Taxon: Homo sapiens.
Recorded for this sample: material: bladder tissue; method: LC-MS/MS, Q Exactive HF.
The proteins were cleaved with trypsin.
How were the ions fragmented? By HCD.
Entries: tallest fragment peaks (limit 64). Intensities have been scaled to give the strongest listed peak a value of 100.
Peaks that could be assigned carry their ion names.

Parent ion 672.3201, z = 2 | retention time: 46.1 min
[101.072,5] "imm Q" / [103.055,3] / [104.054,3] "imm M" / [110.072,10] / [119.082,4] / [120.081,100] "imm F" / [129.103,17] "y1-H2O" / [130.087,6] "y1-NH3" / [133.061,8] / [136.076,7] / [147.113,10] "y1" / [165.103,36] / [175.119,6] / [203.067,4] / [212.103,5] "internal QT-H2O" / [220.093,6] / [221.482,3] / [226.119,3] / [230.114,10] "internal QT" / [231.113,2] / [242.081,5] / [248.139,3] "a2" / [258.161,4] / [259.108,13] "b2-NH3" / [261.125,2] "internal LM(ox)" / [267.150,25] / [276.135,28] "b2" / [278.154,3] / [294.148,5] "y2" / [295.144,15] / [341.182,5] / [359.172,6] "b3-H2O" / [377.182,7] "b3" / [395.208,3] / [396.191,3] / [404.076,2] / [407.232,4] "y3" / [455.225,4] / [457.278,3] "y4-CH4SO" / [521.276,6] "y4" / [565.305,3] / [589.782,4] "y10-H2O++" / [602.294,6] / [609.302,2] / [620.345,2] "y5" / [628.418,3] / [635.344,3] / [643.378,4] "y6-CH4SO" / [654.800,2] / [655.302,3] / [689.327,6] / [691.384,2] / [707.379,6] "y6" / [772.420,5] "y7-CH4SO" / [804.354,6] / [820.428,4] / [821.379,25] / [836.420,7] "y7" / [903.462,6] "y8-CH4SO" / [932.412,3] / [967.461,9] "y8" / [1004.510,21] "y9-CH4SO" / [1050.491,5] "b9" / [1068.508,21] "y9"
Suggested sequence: FQTMESVNLM(ox)K (prob. 99%)
PTMs: oxidation on M10
Precursor neutral mass: 1342.626 Da
Stretches of unproven order: F1-Q2